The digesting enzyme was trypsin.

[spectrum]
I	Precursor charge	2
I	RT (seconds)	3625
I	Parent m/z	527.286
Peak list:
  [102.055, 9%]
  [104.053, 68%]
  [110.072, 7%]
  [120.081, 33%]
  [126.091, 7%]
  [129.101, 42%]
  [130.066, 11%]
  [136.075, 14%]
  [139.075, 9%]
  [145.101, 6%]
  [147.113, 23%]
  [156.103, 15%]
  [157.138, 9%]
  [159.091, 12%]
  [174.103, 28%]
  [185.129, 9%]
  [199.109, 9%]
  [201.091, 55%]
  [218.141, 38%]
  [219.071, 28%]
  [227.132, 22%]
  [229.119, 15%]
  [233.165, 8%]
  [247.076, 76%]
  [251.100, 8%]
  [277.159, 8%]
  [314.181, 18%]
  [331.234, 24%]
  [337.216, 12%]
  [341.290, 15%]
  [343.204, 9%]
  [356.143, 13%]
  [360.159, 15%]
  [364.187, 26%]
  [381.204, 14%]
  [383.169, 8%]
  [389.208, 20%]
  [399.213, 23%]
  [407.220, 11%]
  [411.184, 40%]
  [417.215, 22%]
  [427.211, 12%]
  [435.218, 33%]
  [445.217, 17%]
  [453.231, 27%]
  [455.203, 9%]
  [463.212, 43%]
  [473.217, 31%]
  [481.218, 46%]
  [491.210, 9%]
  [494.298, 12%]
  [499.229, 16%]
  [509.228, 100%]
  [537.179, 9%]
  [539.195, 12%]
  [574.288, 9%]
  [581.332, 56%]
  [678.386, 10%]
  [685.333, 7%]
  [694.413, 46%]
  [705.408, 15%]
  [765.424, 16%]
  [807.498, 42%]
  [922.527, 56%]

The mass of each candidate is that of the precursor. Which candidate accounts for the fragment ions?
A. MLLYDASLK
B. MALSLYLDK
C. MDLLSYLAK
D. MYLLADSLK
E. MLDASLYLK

The answer is MDLLSYLAK, option C. Matched fragment ions of the b and y series: 2 for A, 2 for B, 9 for C, 2 for D and 4 for E.

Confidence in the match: 99%
Identified fragments:
m/z 147.11: y1 +K
m/z 331.23: y3 +LA
m/z 494.30: y4 +Y
m/z 581.33: y5 +S
m/z 694.41: y6 +L
m/z 807.50: y7 +L
m/z 922.53: y8 +D
m/z 247.08: b2 +MD
m/z 360.16: b3 +L
m/z 129.10: y1-H2O
m/z 364.19: internal LSY
m/z 104.05: immonium M
m/z 136.08: immonium Y